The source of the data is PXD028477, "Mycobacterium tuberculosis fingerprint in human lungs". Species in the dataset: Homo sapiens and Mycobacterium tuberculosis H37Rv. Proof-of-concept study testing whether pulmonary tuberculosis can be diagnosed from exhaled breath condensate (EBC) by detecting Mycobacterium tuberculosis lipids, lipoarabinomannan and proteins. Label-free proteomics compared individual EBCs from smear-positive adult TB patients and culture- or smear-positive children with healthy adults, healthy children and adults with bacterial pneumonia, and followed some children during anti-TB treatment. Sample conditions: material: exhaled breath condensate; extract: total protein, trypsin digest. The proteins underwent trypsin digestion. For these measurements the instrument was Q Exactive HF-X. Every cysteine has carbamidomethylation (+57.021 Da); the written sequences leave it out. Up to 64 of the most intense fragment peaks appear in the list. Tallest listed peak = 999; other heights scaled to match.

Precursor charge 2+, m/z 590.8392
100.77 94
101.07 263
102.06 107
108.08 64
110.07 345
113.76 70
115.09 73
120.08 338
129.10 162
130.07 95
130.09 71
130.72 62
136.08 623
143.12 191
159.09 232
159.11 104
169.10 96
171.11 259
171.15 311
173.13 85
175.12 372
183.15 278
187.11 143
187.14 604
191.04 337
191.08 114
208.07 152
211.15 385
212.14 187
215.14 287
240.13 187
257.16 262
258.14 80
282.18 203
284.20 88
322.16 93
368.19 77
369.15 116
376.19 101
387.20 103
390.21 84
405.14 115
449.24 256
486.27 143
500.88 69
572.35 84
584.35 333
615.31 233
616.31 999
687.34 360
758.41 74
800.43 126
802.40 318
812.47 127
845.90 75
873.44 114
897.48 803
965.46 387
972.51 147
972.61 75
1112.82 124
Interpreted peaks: 616.31 y6; 897.48 y9; 175.12 y1; 171.11 b2; 449.24 y9 2+; 282.18 int(PLA); 143.12 a2; 800.43 y8; 102.06 immonium E; 284.20 b3; 390.21 y4
Proposed peptide: GLLPLAPESAGR
Confidence: confident, 99%
Also possible: none
Chemical formula: C52H89N15O16
Calculated mass: 1179.6612 Da
Mass error: +2.3 ppm
Matched intensity: 27%
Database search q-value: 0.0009
From protein: Probable beta-glucosidase BglS (Gentiobiase) (Cellobiase) (Beta-D-glucoside glucohydrolase) (bglS, O07430)
Protein positions: 332-343
Neutral mass: 1179.664 Da
Order not shown by the fragments: G1-L2, L5-A6, P7-E8, S9-G11